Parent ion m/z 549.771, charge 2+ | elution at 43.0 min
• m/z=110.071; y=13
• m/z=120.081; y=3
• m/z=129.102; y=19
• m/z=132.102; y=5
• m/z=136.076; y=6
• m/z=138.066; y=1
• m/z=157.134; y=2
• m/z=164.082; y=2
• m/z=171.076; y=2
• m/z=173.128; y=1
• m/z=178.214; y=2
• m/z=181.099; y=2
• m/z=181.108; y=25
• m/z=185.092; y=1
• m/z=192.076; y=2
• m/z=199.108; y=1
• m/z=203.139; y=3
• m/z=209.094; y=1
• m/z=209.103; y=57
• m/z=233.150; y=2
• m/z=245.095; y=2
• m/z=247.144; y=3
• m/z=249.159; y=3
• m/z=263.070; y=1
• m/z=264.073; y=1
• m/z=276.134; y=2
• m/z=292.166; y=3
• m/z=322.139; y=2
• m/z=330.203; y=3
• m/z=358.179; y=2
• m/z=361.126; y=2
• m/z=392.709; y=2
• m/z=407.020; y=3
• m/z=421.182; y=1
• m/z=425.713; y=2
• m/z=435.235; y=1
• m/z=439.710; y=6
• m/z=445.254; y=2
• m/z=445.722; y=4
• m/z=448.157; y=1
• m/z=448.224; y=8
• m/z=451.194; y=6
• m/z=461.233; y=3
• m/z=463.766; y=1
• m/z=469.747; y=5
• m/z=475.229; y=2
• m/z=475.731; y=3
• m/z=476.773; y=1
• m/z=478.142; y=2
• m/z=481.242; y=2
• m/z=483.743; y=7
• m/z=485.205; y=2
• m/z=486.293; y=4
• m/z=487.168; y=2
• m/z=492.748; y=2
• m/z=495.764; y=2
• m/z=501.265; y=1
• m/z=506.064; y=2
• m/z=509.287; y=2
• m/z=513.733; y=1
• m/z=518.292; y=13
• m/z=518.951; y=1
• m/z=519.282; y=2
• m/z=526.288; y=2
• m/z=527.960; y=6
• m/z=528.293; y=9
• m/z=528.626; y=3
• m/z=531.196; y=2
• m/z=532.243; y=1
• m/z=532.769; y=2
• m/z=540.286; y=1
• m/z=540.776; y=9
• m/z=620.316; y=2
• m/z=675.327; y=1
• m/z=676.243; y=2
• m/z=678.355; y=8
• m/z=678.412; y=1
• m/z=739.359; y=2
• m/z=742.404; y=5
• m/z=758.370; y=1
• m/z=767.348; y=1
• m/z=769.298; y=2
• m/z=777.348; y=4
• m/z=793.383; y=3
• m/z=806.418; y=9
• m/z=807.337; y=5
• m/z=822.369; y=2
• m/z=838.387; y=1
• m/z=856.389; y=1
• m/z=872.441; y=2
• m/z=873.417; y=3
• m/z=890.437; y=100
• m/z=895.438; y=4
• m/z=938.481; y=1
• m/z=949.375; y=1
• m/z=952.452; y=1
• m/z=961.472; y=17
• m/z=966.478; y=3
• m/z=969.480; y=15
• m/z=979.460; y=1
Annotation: y1 +L 132.102 | y5 678.355 | y6 +D 793.383 | y7 +P 890.437 | y7 2+ 445.722 | y8 +A 961.472 | y8 2+ 481.242 | b2 +HA 209.103 | b4 +PD 421.182 | b7 +NFR 838.387 | y7-NH3 873.417 | a2 181.108 | immonium H 110.071 | immonium F 120.081
Peptide: HAPDNFREL - 0.99
Modified residues: none
Chemical formula: C48H71N15O15
Calculated mass: 1097.5254 Da
Intensity explained: 48%
Backbone bonds with an ion: 6 of 8
Protein match: Solute carrier family 12 member 4 (SLC12A4, Q9UP95)
Location: 998-1006
Probable co-eluting peptide: KYGRDFQAI, charge 2, m/z 549.29; its peaks: y2 203.139 | b2 292.166 | b5 620.316 | y7 806.418 | b7 895.438 | b8 966.478 | y8 969.480

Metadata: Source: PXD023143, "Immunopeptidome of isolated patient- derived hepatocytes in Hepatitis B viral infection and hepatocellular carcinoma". Biological source: Homo sapiens. Conditions of this sample: extract: HLA-I bound peptides (immunoprecipitation). The peptides under study were measured in the absence of a protease digestion step. The mass spectrometer used was Orbitrap Fusion Lumos, with HCD as the fragmentation method.